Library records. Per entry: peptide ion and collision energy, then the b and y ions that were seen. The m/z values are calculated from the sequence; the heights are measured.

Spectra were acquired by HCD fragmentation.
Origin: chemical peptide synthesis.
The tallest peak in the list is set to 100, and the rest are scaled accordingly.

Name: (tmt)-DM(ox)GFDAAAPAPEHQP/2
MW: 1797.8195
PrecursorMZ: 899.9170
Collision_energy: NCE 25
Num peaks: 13
345.197 2 b1
381.188 5 y3
607.283 10 y5
775.373 10 y7
778.356 22 b13 2+
811.349 8 b5
842.385 100 b14 2+
846.410 2 y8
953.424 5 b7
988.485 2 y10
1024.461 15 b8
1192.551 12 b10
1418.646 2 b12

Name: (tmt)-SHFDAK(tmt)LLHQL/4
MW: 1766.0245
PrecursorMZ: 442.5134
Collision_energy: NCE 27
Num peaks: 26
132.102 7 y1
227.634 28 b2 2+
260.160 14 y2
301.168 10 b3 2+
317.202 7 b1
358.682 35 b4 2+
382.222 78 b6 3+
394.200 7 b5 2+
397.219 9 y3
419.917 100 b7 3+
438.597 5 y9 3+
454.261 82 b2
457.611 39 b8 3+
490.826 8 y6 2+
503.298 89 b9 3+
510.303 4 y4
526.345 27 y7 2+
545.984 9 b10 3+
572.829 9 b6 2+
583.858 45 y8 2+
623.388 4 y5
629.371 20 b7 2+
657.393 24 y9 2+
685.913 83 b8 2+
716.357 4 b4
754.443 2 b9 2+

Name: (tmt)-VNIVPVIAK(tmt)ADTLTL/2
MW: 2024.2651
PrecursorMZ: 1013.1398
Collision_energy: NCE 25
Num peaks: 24
329.239 16 b1
443.282 6 b2
556.366 26 b3
655.434 100 b4
685.926 2 y11 2+
696.971 10 b9 2+
732.489 11 b10 2+
752.487 1 b5
790.003 83 b11 2+
840.527 18 b12 2+
849.024 1 y14 2+
851.555 6 b6
897.069 62 b13 2+
947.593 47 b14 2+
964.639 8 b7
990.603 6 y7
1035.676 3 b8
1061.640 9 y8
1174.724 5 y9
1273.793 1 y10
1370.846 70 y11
1469.914 13 y12
1582.998 2 y13
1697.041 9 y14

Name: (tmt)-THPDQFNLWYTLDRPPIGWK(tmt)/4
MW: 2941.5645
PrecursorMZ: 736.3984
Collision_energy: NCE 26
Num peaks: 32
340.682 5 b4 2+
376.276 3 y1
404.711 15 b5 2+
463.787 2 y6 2+
468.277 13 b2
478.245 13 b6 2+
535.267 63 b7 2+
541.837 6 y7 2+
587.661 2 y12 3+
591.809 81 b8 2+
599.351 9 y8 2+
619.377 3 y3
655.893 18 y9 2+
673.009 2 b14 3+
680.357 3 b4
684.849 25 b9 2+
706.417 62 y10 2+
766.380 12 b10 2+
787.948 100 y11 2+
808.415 6 b5
816.904 3 b11 2+
825.772 5 y18 3+
880.988 65 y12 2+
926.566 1 y6
937.530 11 y13 2+
955.484 2 b6
994.551 10 y14 2+
1009.010 1 b14 2+
1068.086 3 y15 2+
1069.526 2 b7
1132.115 2 y16 2+
1182.610 5 b8

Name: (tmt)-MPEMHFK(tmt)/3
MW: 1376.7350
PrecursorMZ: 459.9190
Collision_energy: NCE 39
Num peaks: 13
330.705 29 y3 2+
361.211 64 b1
376.276 57 y1
396.225 4 y4 2+
428.206 6 b5 2+
458.263 4 b2
509.273 7 y6 2+
523.344 100 y2
587.306 80 b3
660.403 14 y3
718.347 33 b4
791.444 2 y4
855.405 1 b5

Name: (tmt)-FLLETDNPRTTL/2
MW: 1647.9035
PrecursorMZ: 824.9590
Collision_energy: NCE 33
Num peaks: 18
233.150 4 y2
334.197 2 y3
377.239 42 b1
490.323 35 b2
587.351 21 y5
603.407 23 b3
658.364 21 b9 2+
701.394 100 y6
708.888 7 b10 2+
732.449 25 b4
759.412 11 b11 2+
833.497 6 b5
917.469 17 y8
948.524 72 b6
1046.511 19 y9
1062.567 22 b7
1159.620 22 b8
1272.679 22 y11

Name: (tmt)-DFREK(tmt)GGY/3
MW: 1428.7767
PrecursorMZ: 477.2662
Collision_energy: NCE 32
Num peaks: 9
182.081 6 y1
239.103 3 y2
324.687 3 b3 2+
345.197 49 b1
469.766 1 y6 2+
492.266 4 b2
543.301 100 y7 2+
653.382 5 y4
782.425 4 y5

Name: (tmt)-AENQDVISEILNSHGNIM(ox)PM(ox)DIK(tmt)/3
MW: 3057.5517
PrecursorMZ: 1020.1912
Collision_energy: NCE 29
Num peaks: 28
301.207 5 b1
376.276 29 y1
430.250 5 b2
489.360 33 y2
544.293 5 b3
604.387 5 y3
672.351 2 b4
708.862 5 y10 2+
752.378 2 y11 2+
787.378 21 b5
848.475 33 y5
865.942 5 y13 2+
886.447 14 b6
890.457 10 b14 2+
918.968 12 b15 2+
975.990 29 b16 2+
995.510 12 y6
999.531 100 b7
1032.532 29 b17 2+
1086.563 5 b8
1106.049 19 b18 2+
1215.605 31 b9
1222.637 7 y8
1279.659 12 y9
1328.690 21 b10
1441.774 14 b11
1555.817 10 b12
1642.849 5 b13

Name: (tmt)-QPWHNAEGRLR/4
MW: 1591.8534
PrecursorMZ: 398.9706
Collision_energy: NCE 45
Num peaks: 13
175.119 26 y1
251.166 11 y4 2+
288.203 12 y2
351.206 4 y6 2+
358.229 100 b1
408.228 5 y7 2+
455.282 8 b2
476.757 2 y8 2+
501.326 3 y4
630.368 1 y5
641.361 7 b3
701.405 2 y6
815.448 2 y7

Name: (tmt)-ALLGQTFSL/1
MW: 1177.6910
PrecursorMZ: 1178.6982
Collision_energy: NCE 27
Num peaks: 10
301.207 23 b1
414.291 57 b2
527.375 100 b3
584.397 42 b4
712.456 91 b5
765.414 5 y7
813.503 87 b6
878.498 13 y8
960.572 82 b7
1047.604 65 b8

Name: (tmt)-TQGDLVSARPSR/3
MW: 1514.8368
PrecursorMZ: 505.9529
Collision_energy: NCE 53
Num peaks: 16
175.119 41 y1
262.151 4 y2
293.675 2 y5 2+
331.218 25 b1
337.191 3 y6 2+
359.204 38 y3
386.725 2 y7 2+
443.267 7 y8 2+
459.276 15 b2
515.305 2 y4
516.298 17 b3
593.320 1 y11 2+
631.325 100 b4
673.374 3 y6
744.409 7 b5
772.442 1 y7

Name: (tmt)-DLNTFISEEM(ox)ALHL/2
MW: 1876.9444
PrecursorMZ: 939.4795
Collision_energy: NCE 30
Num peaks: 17
269.161 100 y2
345.197 11 b1
382.245 9 y3
453.282 4 y4
458.281 4 b2
572.324 4 b3
600.317 7 y5
673.372 11 b4
820.440 18 b5
873.932 36 b13 2+
933.524 40 b6
1020.556 13 b7
1149.599 16 b8
1278.641 16 b9
1425.677 7 b10
1496.714 13 b11
1609.798 22 b12

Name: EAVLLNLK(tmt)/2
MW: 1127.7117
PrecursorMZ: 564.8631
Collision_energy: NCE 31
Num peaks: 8
201.087 40 b2
300.155 54 b3
376.276 63 y1
413.239 9 b4
489.360 42 y2
603.403 100 y3
716.487 78 y4
829.571 31 y5

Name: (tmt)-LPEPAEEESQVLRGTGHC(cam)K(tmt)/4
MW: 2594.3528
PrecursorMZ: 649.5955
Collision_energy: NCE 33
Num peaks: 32
337.186 5 y3 2+
343.254 49 b1
365.697 1 y4 2+
376.276 25 y1
440.307 3 b2
444.732 2 y6 2+
491.272 3 y11 3+
522.782 3 y7 2+
534.286 2 y12 3+
536.306 26 y2
569.350 100 b3
579.324 11 y8 2+
628.858 14 y9 2+
666.402 2 b4
673.365 4 y3
676.344 4 y16 3+
692.888 11 y10 2+
730.387 5 y4
736.404 32 y11 2+
737.440 32 b5
800.925 23 y12 2+
831.434 3 y5
865.446 18 y13 2+
866.482 21 b6
888.456 8 y6
929.968 16 y14 2+
933.494 2 b15 2+
962.005 2 b16 2+
965.486 8 y15 2+
995.525 6 b7
1014.013 4 y16 2+
1124.567 3 b8